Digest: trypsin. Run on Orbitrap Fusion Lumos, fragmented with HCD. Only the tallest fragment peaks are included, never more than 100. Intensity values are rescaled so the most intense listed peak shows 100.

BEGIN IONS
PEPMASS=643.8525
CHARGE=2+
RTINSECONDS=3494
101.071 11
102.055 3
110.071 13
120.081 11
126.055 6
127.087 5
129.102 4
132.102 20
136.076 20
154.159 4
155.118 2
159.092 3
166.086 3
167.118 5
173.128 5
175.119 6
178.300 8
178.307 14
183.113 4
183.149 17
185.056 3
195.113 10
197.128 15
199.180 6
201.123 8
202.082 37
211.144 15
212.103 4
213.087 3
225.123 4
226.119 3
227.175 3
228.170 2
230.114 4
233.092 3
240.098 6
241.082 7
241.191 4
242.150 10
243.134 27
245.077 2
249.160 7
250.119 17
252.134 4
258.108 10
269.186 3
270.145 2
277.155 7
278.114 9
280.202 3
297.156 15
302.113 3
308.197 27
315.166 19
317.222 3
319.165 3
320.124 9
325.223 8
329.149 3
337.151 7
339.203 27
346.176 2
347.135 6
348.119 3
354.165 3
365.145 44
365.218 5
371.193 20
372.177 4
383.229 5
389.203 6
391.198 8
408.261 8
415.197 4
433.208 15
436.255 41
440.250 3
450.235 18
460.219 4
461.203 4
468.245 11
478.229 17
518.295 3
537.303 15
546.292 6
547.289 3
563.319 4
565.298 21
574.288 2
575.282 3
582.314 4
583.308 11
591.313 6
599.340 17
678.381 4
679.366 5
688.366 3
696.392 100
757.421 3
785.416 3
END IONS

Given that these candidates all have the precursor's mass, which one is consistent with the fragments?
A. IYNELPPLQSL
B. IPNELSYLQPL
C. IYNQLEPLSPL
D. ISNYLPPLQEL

D fits best. b and y ions that find a matching peak: 3 for A, 2 for B, 3 for C and 10 for D.

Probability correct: 99%
Identified fragments: y1 = 132.102 | y3 = 389.203 | y5 = 599.340 | y6 = 696.392 | b2 = 201.123 | b3 = 315.166 | b4 = 478.229 | b5 = 591.313 | b6 = 688.366 | b7 = 785.416 | y2-H2O = 243.134 | y3-H2O = 371.193 | y3-NH3 = 372.177 | y5-NH3 = 582.314 | y6-H2O = 678.381 | y6-NH3 = 679.366 | b2-H2O = 183.113 | b3-H2O = 297.156 | b4-H2O = 460.219 | b4-NH3 = 461.203 | b5-NH3 = 574.288 | a2 = 173.128 | a4 = 450.235 | a5 = 563.319 | a7 = 757.421 | internal-LPP = 308.197 | internal-PLQ = 339.203 | internal-SNY-H2O = 347.135 | internal-SNY = 365.145 | internal-NYL = 391.198 | internal-PPLQ = 436.255 | internal-PLQE = 468.245 | internal-PPLQE = 565.298 | immonium Q = 101.071 | immonium E = 102.055 | immonium Y = 136.076